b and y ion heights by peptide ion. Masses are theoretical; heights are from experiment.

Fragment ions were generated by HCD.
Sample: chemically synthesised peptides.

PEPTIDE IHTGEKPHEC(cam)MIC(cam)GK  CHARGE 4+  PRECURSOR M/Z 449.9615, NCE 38
147.11 : 24 <y1>, 204.13 : 45 <y2>, 251.15 : 75 <b2>, 352.20 : 9 <b3>, 364.16 : 100 <y3>, 377.83 : 4 <y9+++>
397.19 : 3 <b10+++>, 409.22 : 2 <b4>, 450.74 : 2 <b8++>, 477.25 : 25 <y4>, 515.26 : 3 <b9++>, 516.23 : 3 <y13+++>
517.71 : 8 <y8++>, 538.26 : 5 <b5>, 561.92 : 1 <y14+++>, 566.24 : 11 <y9++>, 608.29 : 10 <y5>, 630.29 : 2 <y10++>
660.79 : 1 <b11++>, 723.32 : 2 <y12++>, 768.32 : 9 <y6>, 773.84 : 1 <y13++>, 897.36 : 6 <y7>, 1034.42 : 3 <y8>
1131.47 : 5 <y9>

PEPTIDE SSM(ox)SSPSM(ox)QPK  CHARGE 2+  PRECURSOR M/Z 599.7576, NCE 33
147.11 : 5 <y1>, 175.07 : 9 <b2>, 244.17 : 21 <y2>, 322.11 : 15 <b3>, 352.18 : 10 <y6++>, 372.22 : 4 <y3>
606.29 : 8 <y5>, 703.34 : 100 <y6>, 790.38 : 28 <y7>, 877.41 : 48 <y8>, 1024.44 : 6 <y9>

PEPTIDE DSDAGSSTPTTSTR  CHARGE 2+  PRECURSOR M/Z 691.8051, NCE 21
175.12 : 2 <y1>, 203.07 : 6 <b2>, 276.17 : 4 <y2>, 318.09 : 32 <b3>, 363.20 : 9 <y3>, 389.13 : 33 <b4>
446.15 : 22 <b5>, 464.25 : 5 <y4>, 469.23 : 1 <y9++>, 497.74 : 2 <y10++>, 533.18 : 24 <b6>, 533.26 : 7 <y11++>
565.29 : 2 <y5>, 590.78 : 11 <y12++>, 620.22 : 10 <b7>, 634.29 : 2 <y13++>, 662.35 : 100 <y6>, 721.26 : 22 <b8>
763.39 : 33 <y7>, 818.32 : 1 <b9>, 850.43 : 42 <y8>, 919.36 : 1 <b10>, 937.46 : 25 <y9>, 994.48 : 51 <y10>
1020.41 : 2 <b11>, 1065.52 : 9 <y11>, 1107.44 : 1 <b12>, 1180.54 : 2 <y12>

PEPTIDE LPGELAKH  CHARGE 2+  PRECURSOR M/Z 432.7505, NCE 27
156.08 : 72 <y1>, 211.14 : 5 <b2>, 284.17 : 2 <y2>, 327.68 : 2 <y6++>, 355.21 : 2 <y3>, 355.22 : 2 <b7++>
376.21 : 100 <y7++>, 397.21 : 6 <b4>, 510.29 : 1 <b5>, 581.33 : 2 <b6>, 597.34 : 5 <y5>, 654.36 : 20 <y6>
709.42 : 7 <b7>, 751.41 : 14 <y7>

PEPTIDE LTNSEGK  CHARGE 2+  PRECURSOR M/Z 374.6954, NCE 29
147.11 : 21 <y1>, 204.13 : 35 <y2>, 215.14 : 20 <b2>, 267.63 : 1 <y5++>, 333.18 : 13 <y3>, 420.21 : 29 <y4>
534.25 : 63 <y5>, 635.30 : 100 <y6>

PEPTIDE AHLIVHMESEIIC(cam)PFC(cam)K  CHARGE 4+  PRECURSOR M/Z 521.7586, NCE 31
147.11 : 6 <y1>, 209.10 : 16 <b2>, 276.14 : 12 <y4++>, 307.14 : 25 <y2>, 322.19 : 9 <b3>, 336.20 : 1 <b6++>
356.15 : 8 <y5++>, 401.72 : 1 <b7++>, 435.27 : 1 <b4>, 454.21 : 15 <y3>, 466.24 : 9 <b8++>, 509.76 : 10 <b9++>
534.34 : 3 <b5>, 551.26 : 90 <y4>, 574.28 : 100 <b10++>, 630.82 : 32 <b11++>, 671.40 : 5 <b6>, 711.30 : 28 <y5>
802.44 : 3 <b7>, 824.38 : 5 <y6>, 931.48 : 5 <b8>, 1147.56 : 22 <b10>, 1260.64 : 8 <b11>

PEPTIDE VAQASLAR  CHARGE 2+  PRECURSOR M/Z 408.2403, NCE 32
171.11 : 31 <b2>, 175.12 : 29 <y1>, 223.64 : 3 <y4++>, 246.16 : 27 <y2>, 299.17 : 12 <b3>, 323.19 : 2 <y6++>
358.71 : 1 <y7++>, 359.24 : 10 <y3>, 370.21 : 2 <b4>, 446.27 : 51 <y4>, 517.31 : 100 <y5>, 645.37 : 67 <y6>
716.40 : 49 <y7>

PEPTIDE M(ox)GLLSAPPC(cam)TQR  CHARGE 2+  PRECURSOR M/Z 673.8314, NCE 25
175.12 : 1 <y1>, 205.06 : 10 <b2>, 303.18 : 1 <y2>, 318.15 : 46 <b3>, 379.68 : 2 <y6++>, 404.23 : 1 <y3>
431.23 : 14 <b4>, 518.26 : 5 <b5>, 564.26 : 1 <y4>, 589.30 : 13 <b6>, 661.31 : 5 <y5>, 686.35 : 1 <b7>
758.36 : 100 <y6>, 829.40 : 25 <y7>, 916.43 : 55 <y8>, 1029.51 : 38 <y9>, 1142.60 : 2 <y10>, 1199.62 : 1 <y11>